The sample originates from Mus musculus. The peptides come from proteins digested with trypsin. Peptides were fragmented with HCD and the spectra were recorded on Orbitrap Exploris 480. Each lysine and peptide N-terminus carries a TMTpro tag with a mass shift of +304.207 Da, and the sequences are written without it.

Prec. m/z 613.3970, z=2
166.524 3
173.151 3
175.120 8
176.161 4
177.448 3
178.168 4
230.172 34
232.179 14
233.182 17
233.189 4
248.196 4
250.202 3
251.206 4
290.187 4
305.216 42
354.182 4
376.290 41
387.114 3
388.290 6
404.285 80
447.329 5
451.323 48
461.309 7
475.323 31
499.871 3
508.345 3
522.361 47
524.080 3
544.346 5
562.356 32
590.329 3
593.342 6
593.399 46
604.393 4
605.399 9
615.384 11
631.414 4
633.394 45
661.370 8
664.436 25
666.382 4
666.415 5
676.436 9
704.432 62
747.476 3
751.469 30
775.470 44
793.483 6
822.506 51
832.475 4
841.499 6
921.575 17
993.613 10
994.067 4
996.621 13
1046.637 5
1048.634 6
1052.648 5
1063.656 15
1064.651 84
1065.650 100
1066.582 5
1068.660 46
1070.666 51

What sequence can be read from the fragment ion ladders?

Precursor m/z = 613.3970, charge = 2+, neutral mass = 1224.779 Da.

y ladder as read from the C-terminus, with water plus a proton (19.018) as the base:
y1 451.323: +432.305 = K(+304.21)
y2 522.361: +71.038 = A
y3 593.399: +71.038 = A
y4 664.436: +71.037 = A
y5 751.469: +87.033 = S
y6 822.506: +71.037 = A
Delta mass, final y ion to intact peptide (MH+): 403.28 = V with the terminal +304.21

We read the b series from the N-terminus, starting from a proton (1.007):
b1 404.285: +403.278 = V with the terminal +304.21
b2 475.323: +71.038 = A
b3 562.356: +87.033 = S
b4 633.394: +71.038 = A
b5 704.432: +71.038 = A
b6 775.470: +71.038 = A
Remainder from the last b ion to MH+ minus water: 432.31 = K(+304.21)

The matched peptide is VASAAAK, calculated mass 1224.769 Da.

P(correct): 99%
Fragment matches: y1 = 451.323, y2 = 522.361, y3 = 593.399, y4 = 664.436, y5 = 751.469, y6 = 822.506, b1 = 404.285, b2 = 475.323, b3 = 562.356, b4 = 633.394, b5 = 704.432, b6 = 775.470, b3-H2O = 544.346, b4-H2O = 615.384, a1 = 376.290, a2 = 447.329, a4 = 605.399, a5 = 676.436, a6 = 747.476, precursor-H2O^2 = 604.393, intact tag = 305.216